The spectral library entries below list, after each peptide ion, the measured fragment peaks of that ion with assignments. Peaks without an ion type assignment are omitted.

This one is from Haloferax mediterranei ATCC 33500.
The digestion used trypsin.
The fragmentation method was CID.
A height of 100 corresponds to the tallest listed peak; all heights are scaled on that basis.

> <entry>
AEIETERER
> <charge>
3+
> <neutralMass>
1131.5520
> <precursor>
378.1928
86.096  6 imm(L/I)
102.055  10 imm(E)
173.092  20 a2
201.087  23 b2
231.096  3 ET internal
345.684  7 y5²⁺
410.205  5 y6²⁺
466.742  100 y7²⁺
522.269  4 y8-H2O²⁺
531.262  29 y8²⁺
Probability: 0.90